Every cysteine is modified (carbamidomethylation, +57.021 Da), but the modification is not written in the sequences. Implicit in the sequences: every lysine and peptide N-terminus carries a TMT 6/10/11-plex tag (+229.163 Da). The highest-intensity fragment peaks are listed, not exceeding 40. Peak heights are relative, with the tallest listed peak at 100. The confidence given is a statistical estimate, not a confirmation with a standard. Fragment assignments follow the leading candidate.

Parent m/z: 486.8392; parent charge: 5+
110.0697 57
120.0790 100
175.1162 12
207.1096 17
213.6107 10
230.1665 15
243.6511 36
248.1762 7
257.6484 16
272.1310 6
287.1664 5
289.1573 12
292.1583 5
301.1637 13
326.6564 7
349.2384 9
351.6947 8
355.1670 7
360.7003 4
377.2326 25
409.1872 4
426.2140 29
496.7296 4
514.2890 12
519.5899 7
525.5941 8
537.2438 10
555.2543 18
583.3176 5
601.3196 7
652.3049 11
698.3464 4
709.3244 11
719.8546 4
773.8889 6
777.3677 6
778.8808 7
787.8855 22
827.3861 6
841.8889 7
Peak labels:
175.1162 → y1
289.1573 → y2
426.2140 → y3
213.6107 → y3^2
555.2543 → y4
652.3049 → y5
326.6564 → y5^2
709.3244 → y6
355.1670 → y6^2
719.8546 → y13^2
777.3677 → y14^2
841.8889 → y15^2
377.2326 → b1
514.2890 → b2
257.6484 → b2^2
601.3196 → b3
301.1637 → b3^2
496.7296 → b6^2
787.8855 → b12^2
525.5941 → b12^3
272.1310 → y2-NH3
409.1872 → y3-NH3
537.2438 → y4-H2O
292.1583 → b3-H2O^2
778.8808 → b12-H2O^2
349.2384 → a1
110.0697 → imm(H)
120.0790 → imm(F)
230.1665 → tag ion
Proposed sequence: FHSFEDQLRGAGFGPEHNR
Assignment confidence: 99%
Elemental formula: C105[13C]4H157N32[15N]O31
Intensity explained: 81%
Protein match: OCIA domain-containing protein 2 (Ociad2, Q9D8W7)
Position in protein: 110-128

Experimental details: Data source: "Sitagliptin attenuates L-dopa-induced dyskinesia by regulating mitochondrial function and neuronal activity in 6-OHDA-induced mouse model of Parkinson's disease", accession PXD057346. Species: Mus musculus. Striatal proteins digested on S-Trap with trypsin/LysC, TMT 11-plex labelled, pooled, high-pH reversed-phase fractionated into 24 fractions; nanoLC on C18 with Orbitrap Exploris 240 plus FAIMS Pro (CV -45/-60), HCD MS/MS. Sample conditions: run type: fraction series; material: striatum; mixed conditions: vehicle + L-dopa and sitagliptin + L-dopa; fraction: fraction 07. The proteins underwent trypsin digestion. The spectra come from Orbitrap Exploris 240, and fragmentation was by HCD.